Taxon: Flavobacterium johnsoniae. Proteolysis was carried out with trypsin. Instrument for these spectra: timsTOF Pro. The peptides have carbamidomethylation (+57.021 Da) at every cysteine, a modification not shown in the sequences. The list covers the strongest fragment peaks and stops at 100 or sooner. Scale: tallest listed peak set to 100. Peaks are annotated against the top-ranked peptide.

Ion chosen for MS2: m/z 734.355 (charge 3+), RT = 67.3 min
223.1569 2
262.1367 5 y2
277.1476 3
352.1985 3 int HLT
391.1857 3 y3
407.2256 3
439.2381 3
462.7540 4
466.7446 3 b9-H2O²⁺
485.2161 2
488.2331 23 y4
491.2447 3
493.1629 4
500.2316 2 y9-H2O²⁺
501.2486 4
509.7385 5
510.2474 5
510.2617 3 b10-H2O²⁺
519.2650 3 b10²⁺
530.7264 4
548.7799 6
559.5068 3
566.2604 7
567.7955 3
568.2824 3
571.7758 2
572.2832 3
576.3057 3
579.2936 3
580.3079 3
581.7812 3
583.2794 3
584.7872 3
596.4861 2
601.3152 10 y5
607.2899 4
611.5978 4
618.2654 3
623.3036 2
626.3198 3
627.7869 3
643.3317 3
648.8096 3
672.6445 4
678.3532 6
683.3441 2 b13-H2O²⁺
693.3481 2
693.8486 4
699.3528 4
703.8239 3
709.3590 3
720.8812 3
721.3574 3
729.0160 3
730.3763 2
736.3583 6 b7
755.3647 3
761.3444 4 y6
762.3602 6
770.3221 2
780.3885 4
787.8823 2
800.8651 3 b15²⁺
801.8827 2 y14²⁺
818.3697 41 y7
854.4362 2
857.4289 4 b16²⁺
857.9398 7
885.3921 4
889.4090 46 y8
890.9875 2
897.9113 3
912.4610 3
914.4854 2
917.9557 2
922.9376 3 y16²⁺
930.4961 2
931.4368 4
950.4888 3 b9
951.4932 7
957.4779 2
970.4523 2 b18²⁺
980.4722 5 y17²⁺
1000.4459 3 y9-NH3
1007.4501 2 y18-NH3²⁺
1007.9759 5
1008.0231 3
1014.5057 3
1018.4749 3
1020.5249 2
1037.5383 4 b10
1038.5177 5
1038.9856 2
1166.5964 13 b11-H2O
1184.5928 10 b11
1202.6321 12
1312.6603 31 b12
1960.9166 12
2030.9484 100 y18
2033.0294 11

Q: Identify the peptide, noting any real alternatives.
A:
- AVADELHLTSFQAGCLPEDK, 0.99

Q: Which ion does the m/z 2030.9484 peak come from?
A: For m/z 2030.9484, the assignment is y18: the last 18 residues (ADELHLTSFQAGCLPEDK), charge 1+.

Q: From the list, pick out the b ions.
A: b7, b9, b10, b11, b12, b15, b16 and b18.